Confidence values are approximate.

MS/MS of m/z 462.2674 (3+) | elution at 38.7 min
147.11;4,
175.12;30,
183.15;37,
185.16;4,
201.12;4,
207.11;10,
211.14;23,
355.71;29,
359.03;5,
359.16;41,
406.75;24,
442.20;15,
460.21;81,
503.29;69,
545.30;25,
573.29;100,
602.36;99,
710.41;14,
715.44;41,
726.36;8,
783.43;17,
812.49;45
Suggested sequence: RSDTIPLVTQVR, probability 0.99
PTMs: none
Error: -2.2 ppm
Intensity explained: 90%
Backbone bonds with an ion: 7 of 11
Neutral mass: 1383.780 Da
Stretches of unproven order: R1-D3, T9-V11
Fragment ions:
m/z 175.12: y1
m/z 183.15: internal-IP-CO
m/z 201.12: internal-VT
m/z 211.14: internal-IP
m/z 359.16: b3
m/z 406.75: y7²⁺
m/z 442.20: b4-H2O
m/z 460.21: b4
m/z 503.29: y4
m/z 545.30: a5
m/z 573.29: b5
m/z 602.36: y5
m/z 715.44: y6
m/z 783.43: b7
m/z 812.49: y7

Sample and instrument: Proteolysis: trypsin. Mass spectrometer: Q Exactive.